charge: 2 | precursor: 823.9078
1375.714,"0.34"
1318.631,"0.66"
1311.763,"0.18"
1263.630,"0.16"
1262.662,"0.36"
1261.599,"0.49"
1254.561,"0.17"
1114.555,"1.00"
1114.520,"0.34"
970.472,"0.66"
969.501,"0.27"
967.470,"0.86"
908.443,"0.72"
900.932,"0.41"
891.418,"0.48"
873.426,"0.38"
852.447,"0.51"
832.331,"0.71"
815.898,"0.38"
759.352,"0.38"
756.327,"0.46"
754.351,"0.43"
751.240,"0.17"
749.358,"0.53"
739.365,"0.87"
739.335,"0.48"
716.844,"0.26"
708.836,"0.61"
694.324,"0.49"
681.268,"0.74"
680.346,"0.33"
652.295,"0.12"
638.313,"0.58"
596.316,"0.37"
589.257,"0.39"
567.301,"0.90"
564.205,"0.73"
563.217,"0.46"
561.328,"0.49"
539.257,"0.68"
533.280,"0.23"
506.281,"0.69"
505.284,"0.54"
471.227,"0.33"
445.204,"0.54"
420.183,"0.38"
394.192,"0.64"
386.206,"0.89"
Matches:
1) ITNGFFDITYGGVDK (very high)
Modified residues: none
Formula: C76H111N17O24
Cleavages seen: 8 of 14
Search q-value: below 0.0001
From protein: FAD:protein FMN transferase (SAMN05444388_1258, A0A1M5W805)
Organism: Flavobacterium johnsoniae
Peak assignments: 638.31 is y6; 739.37 is y7; 852.45 is y8; 967.47 is y9; 1114.56 is y10; 1261.60 is y11; 1318.63 is y12; 716.84 is y13++; 386.21 is b4; 533.28 is b5; 680.35 is b6; 908.44 is b8; 891.42 is b8-NH3

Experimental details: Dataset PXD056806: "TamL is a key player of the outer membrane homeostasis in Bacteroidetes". The biological source of the sample is Flavobacterium johnsoniae. The peptides come from proteins digested with trypsin. Spectra from timsTOF Pro.